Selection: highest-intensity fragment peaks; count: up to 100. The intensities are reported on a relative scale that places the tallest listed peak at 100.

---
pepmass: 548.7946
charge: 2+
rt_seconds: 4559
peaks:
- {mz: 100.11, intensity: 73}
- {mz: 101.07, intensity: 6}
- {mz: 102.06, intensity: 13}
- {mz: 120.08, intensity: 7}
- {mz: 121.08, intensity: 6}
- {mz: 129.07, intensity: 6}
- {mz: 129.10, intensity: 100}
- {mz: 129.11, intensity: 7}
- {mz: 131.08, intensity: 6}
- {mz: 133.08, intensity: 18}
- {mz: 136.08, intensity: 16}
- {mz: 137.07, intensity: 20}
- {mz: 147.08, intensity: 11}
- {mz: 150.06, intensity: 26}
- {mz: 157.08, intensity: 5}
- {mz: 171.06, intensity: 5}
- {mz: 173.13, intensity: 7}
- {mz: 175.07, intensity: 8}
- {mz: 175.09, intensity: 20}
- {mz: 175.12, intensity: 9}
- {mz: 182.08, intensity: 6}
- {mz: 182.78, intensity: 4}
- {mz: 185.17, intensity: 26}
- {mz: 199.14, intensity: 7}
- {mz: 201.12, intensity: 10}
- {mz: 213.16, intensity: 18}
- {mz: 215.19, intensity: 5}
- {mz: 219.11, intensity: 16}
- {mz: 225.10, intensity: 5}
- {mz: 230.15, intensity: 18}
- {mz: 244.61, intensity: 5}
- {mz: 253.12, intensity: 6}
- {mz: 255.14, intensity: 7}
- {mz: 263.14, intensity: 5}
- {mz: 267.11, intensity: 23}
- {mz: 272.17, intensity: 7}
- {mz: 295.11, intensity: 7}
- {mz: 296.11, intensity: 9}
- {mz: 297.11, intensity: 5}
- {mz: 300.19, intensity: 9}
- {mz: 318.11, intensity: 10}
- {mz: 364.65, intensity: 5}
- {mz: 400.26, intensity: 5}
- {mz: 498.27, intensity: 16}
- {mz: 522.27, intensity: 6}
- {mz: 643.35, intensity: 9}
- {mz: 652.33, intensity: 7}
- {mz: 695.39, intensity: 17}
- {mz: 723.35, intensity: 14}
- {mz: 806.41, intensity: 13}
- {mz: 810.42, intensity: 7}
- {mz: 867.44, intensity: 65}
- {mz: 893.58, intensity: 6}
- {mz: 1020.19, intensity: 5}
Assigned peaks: y1 +R (175.12); y2 +P (272.17); y5 +FYI (695.39); y6 +D (810.42); y7 +G (867.44); y8++ +K (498.27); b2 +TK (230.15); y2-NH3 (255.14); Imm-F (120.08); Imm-Y (136.08)
Interpretation: TKGDFYIPR
Reliability: 0.99
PTMs: none
Chemical formula: C51H77N13O14
Calculated mass: 1095.5713 Da
Precursor mass error: +3.1 ppm
Explained intensity: 23%
Bond coverage: 6 of 8
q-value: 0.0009
Precursor neutral mass: 1095.575 Da

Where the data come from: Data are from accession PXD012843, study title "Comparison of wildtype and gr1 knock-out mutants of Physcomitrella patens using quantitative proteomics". The specimen is from Physcomitrium patens. Digest: trypsin. Acquired on Q Exactive with HCD.